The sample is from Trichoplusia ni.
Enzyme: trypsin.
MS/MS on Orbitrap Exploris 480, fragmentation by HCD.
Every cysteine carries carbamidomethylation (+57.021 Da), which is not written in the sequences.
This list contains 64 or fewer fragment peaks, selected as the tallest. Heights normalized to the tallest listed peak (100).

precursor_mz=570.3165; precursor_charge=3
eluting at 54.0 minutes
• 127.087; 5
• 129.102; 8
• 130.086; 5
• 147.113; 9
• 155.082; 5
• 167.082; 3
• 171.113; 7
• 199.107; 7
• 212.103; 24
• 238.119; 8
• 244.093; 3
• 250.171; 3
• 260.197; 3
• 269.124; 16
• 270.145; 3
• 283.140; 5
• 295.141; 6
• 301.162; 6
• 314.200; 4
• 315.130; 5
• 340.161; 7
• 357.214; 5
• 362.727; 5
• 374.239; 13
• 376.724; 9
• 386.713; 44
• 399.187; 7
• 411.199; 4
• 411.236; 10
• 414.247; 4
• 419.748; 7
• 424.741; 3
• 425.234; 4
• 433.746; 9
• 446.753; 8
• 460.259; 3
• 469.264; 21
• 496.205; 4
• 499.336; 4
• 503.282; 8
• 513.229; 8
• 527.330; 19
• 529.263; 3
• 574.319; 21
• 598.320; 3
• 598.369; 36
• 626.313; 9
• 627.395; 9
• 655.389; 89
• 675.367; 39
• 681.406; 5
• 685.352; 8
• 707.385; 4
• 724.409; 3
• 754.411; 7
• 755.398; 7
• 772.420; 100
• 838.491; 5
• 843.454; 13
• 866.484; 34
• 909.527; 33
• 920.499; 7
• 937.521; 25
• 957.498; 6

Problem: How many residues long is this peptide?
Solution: Residue count: 17.

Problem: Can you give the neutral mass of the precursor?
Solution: Evaluating 3 × (m/z − 1.00728) gives 1707.928 Da.

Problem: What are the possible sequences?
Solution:
#1 SGRLLAGPNAPTAENLK [99%]

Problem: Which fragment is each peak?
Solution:
147.113	y1
260.197	y2
374.239	y3
503.282	y4
574.319	y5
675.367	y6
772.420	y7
386.713	y7^2
843.454	y8
957.498	y9
301.162	b3
414.247	b4
527.330	b5
598.369	b6
655.389	b7
376.724	b8^2
866.484	b9
433.746	b9^2
937.521	b10
469.264	b10^2
129.102	y1-18
130.086	y1-17
357.214	y3-17
754.411	y7-18
755.398	y7-17
424.741	b9-18^2
425.234	b9-17^2
920.499	b10-17
460.259	b10-18^2
499.336	a5
627.395	a7
838.491	a9
909.527	a10
127.087	int GP-28
155.082	int GP
171.113	int PT-28
199.107	int PT
212.103	int PN
244.093	int EN
269.124	int GPN
270.145	int APT
283.140	int PNA
315.130	int AEN
340.161	int AGPN
399.187	int PTAE
513.229	int PTAEN
626.313	int PTAENL